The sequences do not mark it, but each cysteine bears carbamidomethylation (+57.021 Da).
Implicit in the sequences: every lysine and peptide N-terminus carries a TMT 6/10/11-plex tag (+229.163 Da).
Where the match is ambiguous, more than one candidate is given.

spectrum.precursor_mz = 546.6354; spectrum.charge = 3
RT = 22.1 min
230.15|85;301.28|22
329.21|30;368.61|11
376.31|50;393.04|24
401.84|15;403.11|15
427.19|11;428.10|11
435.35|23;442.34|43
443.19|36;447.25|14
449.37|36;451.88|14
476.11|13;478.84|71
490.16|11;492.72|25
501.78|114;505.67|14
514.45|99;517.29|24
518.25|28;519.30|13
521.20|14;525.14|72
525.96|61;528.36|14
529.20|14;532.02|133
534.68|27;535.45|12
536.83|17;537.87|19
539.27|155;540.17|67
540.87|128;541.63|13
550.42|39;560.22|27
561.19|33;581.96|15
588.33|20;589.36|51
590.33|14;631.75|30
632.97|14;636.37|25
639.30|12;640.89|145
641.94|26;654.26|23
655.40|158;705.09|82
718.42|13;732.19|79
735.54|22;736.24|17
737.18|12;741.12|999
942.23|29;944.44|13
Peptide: unidentified

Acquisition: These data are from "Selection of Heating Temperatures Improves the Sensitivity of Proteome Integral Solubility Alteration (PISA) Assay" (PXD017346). Derived from Homo sapiens. Sample conditions: material: cell line lysate. enzyme=trypsin. For these measurements the instrument was Orbitrap Fusion and fragmentation was done by CID. Fragments were measured at unit resolution, so match them within 0.5 m/z.